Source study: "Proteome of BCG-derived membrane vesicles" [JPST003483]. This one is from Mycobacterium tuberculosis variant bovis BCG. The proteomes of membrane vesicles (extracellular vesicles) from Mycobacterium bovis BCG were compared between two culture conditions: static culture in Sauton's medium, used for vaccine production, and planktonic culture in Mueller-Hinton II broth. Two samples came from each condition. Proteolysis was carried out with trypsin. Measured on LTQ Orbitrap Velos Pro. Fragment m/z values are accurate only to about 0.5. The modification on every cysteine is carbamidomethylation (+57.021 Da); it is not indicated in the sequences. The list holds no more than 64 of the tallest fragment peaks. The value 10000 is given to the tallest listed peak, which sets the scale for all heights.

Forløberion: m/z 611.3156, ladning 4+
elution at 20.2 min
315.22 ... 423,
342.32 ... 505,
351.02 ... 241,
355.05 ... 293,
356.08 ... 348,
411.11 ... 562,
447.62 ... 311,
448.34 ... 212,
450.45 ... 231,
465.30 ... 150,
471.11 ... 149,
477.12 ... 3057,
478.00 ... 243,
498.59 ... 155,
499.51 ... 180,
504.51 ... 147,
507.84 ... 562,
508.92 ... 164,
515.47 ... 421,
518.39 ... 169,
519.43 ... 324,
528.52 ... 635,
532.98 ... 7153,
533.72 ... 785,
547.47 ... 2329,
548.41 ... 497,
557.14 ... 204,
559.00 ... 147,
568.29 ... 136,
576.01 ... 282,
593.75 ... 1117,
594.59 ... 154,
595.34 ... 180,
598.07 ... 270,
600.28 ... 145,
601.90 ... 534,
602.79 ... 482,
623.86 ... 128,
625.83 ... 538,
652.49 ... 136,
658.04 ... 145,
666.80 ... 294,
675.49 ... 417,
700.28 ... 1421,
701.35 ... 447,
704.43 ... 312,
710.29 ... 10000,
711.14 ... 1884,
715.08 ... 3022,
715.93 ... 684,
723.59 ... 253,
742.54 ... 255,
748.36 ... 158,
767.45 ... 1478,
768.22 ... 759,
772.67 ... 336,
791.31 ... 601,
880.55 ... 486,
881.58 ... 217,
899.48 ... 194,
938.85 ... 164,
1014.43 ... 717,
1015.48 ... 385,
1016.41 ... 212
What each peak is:
y13(2+): 715.08
y13(3+): 477.12
y16(3+): 593.75
y19(3+): 710.29
y21(3+): 767.45
b4: 315.22
b10: 1014.43
b13(2+): 675.49
y10(2+) or b11-H2O(2+): 547.47
b10+i: 1015.48
Putative peptide: AAGDPRPPHDPTHPLAESPRPAR, probability 99%
PTMs: none
Monoisotopic mass: 2441.2312 Da
Source protein: Trehalose monomycolate exporter MmpL3 (mmpL3, P9WJV5)
Precursor neutral mass: 2441.233 Da